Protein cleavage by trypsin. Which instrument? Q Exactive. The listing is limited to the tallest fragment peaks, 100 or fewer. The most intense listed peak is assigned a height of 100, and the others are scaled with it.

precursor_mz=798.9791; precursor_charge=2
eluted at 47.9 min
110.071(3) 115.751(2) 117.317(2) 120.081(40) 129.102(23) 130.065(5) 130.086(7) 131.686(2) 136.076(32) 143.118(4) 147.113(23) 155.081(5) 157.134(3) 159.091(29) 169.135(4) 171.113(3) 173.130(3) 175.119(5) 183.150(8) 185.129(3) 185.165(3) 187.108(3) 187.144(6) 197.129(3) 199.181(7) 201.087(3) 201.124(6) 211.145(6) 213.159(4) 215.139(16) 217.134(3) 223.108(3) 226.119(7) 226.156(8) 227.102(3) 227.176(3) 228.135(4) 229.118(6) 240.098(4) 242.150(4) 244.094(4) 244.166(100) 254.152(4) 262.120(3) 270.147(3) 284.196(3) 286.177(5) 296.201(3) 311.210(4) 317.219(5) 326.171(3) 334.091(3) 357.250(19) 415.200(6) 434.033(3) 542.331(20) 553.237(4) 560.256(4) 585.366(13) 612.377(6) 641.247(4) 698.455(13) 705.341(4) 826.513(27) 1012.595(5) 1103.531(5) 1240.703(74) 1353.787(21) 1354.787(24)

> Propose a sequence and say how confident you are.
RITTLLQWLDLPK
Confidence: 99%

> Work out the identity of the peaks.
129.10	y(1)-H2O
130.09	y(1)-NH3
147.11	y(1)
159.09	imm. W
183.15	int LP-CO
187.14	int IT-CO
197.13	int IT-H2O
199.18	int LL-CO
201.12	int LD-CO
211.15	int LP
215.14	int IT
226.16	y(2)-H2O
227.18	int LL
229.12	int LD
242.15	int LQ
244.17	y(2)
326.17	int DLP
357.25	y(3)
415.20	int WLD
585.37	b(5)
698.46	b(6)
826.51	b(7)
1012.60	b(8)
1240.70	b(10)
1353.79	b(11)
1354.79	b(11) isotope

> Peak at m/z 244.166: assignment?
Ion y(2) is the peak at m/z 244.166: the last 2 residues (PK), charge 1+.

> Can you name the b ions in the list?
b5, b6, b7, b8, b10 and b11.

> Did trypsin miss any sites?
Uncut after R1; total 1.